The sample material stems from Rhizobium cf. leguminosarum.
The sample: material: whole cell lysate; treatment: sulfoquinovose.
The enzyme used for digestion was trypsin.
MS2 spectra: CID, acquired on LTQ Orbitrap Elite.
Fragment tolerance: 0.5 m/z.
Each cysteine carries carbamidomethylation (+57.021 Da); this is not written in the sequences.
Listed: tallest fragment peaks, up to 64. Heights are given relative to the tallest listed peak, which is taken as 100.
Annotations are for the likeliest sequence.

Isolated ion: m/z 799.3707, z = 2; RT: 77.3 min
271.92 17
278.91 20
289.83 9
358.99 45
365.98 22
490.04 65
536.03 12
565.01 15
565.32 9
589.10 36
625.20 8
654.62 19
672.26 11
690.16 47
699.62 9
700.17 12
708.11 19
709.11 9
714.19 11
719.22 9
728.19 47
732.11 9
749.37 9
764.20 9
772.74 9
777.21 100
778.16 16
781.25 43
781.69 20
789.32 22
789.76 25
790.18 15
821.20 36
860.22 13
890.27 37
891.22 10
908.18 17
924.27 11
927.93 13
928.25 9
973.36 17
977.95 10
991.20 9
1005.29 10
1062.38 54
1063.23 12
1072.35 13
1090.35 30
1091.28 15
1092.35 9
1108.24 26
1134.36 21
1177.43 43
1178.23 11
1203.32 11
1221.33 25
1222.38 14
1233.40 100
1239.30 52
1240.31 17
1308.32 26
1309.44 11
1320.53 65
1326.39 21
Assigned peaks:
358.99: y3+
490.04: y4+
589.10: y5+
690.16: y6+
777.21: y7+
890.27: y8+
1005.29: y9+
1062.38: y10+
1177.43: y11+
654.62: y12++
728.19: y13++
289.83: b3+
536.03: b5+
708.11: b7+
821.20: b8+
908.18: b9+
1108.24: b11+
1239.30: b12+
1326.39: b13+
991.20: b10-H2O+
1090.35: b11-H2O+
1221.33: b12-H2O+
565.01: a6+
271.92: b3-H2O+ or y2+
1308.32: y12+ or b13-H2O+
709.11: b7+ 13C
778.16: y7+ 13C
891.22: y8+ 13C
1063.23: y10+ 13C
1178.23: y11+ 13C
1222.38: b12-H2O+ 13C
1240.31: b12+ 13C
First choice: AAFMN[+0.9840]GDLSTVMSPR
Confidence: high, 99%
Mods: deamidation on N5 | Elemental formula: C67H108N18O23S2 | Calculated mass: 1596.7276 Da